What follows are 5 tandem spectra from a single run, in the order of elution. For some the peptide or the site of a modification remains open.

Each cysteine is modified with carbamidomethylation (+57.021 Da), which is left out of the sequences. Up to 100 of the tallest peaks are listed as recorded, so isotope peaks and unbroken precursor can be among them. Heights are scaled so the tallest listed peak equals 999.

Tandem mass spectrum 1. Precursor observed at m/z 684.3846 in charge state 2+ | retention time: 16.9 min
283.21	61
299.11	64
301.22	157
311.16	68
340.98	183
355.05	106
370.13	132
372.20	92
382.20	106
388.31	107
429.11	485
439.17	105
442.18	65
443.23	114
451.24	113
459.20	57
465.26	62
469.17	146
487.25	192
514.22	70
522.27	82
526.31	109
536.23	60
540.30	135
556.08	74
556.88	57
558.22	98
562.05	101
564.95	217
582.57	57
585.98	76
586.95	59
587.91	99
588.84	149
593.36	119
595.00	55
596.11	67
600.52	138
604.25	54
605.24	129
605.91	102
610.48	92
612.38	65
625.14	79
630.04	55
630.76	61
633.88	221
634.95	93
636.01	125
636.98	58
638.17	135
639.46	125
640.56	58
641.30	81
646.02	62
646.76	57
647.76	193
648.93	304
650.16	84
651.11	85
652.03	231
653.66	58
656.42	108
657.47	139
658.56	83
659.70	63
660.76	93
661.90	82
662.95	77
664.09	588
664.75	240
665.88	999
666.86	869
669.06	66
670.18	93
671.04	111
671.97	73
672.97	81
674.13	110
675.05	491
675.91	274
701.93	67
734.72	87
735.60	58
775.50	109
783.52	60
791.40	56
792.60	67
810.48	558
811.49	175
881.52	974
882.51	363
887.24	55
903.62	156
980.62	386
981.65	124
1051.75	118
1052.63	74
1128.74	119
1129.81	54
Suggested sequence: ASSAAVAKPAAAAGPK
Certainty: 99%
PTMs: none
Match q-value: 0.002
Observed mass: 1366.755 Da
Peak annotations:
881.52 y10
810.48 y9
675.05 prec-H2O²⁺
980.62 y11
882.51 y10+i
648.93 y15²⁺
487.25 b6
811.49 y9+i
301.22 y3
469.17 b6-H2O
540.30 b7-H2O
370.13 b5-H2O
981.65 y11+i
1051.75 y12
443.23 y5
526.31 y12²⁺
388.31 b5
562.05 y13²⁺
558.22 b7
372.20 y4
1052.63 y12+i
514.22 y6
299.11 b4-H2O
283.21 y3-H2O
783.52 b9
459.20 a6

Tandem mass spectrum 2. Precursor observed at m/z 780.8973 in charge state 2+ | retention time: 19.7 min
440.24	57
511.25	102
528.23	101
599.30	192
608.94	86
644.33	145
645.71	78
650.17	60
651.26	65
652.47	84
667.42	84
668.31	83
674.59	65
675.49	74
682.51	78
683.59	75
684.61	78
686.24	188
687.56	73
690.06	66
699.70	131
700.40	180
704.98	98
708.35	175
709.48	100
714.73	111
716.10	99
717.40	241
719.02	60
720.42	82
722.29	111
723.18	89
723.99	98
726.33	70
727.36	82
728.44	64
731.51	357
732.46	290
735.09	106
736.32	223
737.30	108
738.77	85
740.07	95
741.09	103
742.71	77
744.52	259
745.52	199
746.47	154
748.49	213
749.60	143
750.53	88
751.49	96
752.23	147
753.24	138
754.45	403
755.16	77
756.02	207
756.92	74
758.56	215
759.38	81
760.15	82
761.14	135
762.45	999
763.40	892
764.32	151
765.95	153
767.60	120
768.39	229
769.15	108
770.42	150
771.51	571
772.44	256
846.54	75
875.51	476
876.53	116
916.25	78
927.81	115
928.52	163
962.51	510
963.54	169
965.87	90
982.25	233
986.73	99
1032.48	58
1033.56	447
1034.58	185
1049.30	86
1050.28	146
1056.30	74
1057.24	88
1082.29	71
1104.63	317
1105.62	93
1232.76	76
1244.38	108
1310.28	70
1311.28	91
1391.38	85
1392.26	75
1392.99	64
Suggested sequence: GEAAQAASPQTSTLTK
Certainty: 99%
PTMs: none
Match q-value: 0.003
Observed mass: 1559.780 Da
Peak annotations:
771.51 prec-H2O²⁺
962.51 y9
875.51 y8
1033.56 y10
1104.63 y11
599.30 b7
686.24 b8
1034.58 y10+i
963.54 y9+i
876.53 y8+i
511.25 b6-NH3
528.23 b6
1105.62 y11+i
652.47 y13²⁺
1232.76 y12
440.24 b5-NH3

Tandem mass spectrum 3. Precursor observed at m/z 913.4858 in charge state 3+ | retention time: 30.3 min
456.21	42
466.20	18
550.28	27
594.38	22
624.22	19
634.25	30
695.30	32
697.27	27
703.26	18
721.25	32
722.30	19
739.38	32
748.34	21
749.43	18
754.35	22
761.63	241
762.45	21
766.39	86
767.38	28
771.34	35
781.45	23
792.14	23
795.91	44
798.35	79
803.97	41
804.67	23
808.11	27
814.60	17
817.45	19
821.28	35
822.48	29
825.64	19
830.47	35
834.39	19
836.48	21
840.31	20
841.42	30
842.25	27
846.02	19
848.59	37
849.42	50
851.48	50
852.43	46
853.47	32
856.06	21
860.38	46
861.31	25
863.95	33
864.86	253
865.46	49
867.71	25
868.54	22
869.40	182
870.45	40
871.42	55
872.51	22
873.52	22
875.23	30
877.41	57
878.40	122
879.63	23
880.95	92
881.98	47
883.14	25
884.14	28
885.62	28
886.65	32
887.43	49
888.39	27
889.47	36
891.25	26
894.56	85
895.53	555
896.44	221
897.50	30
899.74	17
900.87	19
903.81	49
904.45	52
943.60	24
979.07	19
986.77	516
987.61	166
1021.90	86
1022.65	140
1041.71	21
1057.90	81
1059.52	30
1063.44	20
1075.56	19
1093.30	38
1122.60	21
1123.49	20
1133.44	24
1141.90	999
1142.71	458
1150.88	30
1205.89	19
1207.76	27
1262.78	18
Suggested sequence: ITLQPAAAPAQGQPADGAAAGGSAAPPPKR selected as M+1
Certainty: 85%
Runners-up: something else, probability 15%
PTMs: none
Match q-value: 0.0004
Observed mass: 2737.436 Da (M+1 peak)
Peak annotations:
1141.90 y26²⁺
986.77 y22²⁺
761.63 y26³⁺
1021.90 y23²⁺
766.39 b8
1057.90 y24²⁺
456.21 b4
767.38 b8+i
1207.76 y14
594.38 y5

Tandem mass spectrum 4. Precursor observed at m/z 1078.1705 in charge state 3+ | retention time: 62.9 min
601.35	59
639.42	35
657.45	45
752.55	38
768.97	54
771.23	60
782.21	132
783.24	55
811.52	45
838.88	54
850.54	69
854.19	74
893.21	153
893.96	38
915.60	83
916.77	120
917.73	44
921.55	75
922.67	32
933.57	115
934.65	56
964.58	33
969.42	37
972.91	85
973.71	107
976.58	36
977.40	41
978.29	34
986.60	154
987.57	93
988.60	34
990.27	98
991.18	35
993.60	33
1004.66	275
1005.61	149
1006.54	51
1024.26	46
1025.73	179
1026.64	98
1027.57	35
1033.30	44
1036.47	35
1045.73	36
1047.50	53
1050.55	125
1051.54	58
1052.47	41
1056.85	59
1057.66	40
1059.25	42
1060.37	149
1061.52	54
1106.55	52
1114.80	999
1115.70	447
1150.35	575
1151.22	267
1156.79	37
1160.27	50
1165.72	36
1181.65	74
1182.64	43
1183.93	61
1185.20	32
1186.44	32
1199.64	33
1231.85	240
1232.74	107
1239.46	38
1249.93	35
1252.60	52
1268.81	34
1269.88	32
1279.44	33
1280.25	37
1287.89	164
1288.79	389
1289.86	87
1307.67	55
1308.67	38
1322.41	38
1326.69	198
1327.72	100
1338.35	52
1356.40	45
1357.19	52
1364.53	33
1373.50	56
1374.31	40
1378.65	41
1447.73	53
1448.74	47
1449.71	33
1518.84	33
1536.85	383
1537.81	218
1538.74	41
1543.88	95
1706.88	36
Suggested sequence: SQGTLAVLYAPWCPFCQ[Deamidated]AMEANFEELAK
Certainty: 50%
Runners-up: SQGTLAVLYAPWCPFCQAMEANFEELAK selected as M+1, probability 35%
Observed mass: 3231.490 Da
Peak annotations for the leading candidate:
1114.80 y18²⁺
1150.35 y19²⁺
1288.79 y21²⁺
1004.66 b10
1231.85 y20²⁺
1287.89 b12
986.60 b10-H2O
1005.61 b10+i
1050.55 y9
933.57 b9
973.71 y16²⁺
1543.88 b27²⁺
987.57 b10-H2O+i
915.60 b9-H2O
921.55 y8
1181.65 y10
850.54 y7
1051.54 y9+i
934.65 b9+i
1447.73 b13
1252.60 y11
1338.35 y22²⁺
1448.74 b13+i
657.45 b7
1182.64 y10+i
752.55 b8-H2O
639.42 b7-H2O
922.67 y8+i

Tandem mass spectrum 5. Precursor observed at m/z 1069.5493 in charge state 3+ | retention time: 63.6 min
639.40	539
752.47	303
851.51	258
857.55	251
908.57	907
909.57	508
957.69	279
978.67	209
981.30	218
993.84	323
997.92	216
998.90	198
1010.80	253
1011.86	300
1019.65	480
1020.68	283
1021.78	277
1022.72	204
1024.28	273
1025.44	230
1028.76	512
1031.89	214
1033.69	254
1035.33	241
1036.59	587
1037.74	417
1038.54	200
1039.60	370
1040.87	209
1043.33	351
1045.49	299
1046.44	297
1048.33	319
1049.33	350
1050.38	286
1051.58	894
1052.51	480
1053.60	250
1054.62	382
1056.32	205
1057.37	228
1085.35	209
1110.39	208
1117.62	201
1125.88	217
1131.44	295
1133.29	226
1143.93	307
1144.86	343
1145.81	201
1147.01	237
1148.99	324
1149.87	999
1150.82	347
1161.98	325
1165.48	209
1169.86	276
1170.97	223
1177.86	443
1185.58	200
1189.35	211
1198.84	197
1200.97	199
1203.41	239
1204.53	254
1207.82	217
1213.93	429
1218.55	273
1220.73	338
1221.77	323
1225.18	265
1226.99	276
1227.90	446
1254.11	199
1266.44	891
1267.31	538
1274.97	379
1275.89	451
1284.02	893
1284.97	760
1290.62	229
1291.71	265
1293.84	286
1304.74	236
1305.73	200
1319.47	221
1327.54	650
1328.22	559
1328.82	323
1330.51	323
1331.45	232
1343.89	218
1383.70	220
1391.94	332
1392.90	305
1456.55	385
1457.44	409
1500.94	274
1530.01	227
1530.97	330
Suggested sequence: FKSNPQFTYDEAVTTAIAALQGVLSEEFK selected as M+2
Certainty: 85%
Runners-up: something else, probability 15%
PTMs: none
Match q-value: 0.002
Observed mass: 3205.626 Da (M+2 peak)
Peak annotations:
1149.87 y10
908.57 y8
1284.02 b24²⁺
1327.54 b25²⁺
1036.59 y9
639.40 y5
1028.76 b19²⁺
909.57 y8+i
1177.86 b22²⁺
1037.74 y9+i
1456.55 b27²⁺
1150.82 y10+i
1220.73 y11
1391.94 b26²⁺
1221.77 y11+i
752.47 y6
957.69 b17²⁺
1291.71 y12
851.51 y7
1085.35 b20²⁺

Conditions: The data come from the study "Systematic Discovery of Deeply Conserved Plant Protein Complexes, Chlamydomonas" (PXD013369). The sample comes from Chlamydomonas reinhardtii. The sample: run type: fraction series; material: whole cells; fraction: 50. Cleaved with trypsin. Fragmentation type: CID. MS2 resolution: low (0.5 m/z tolerance).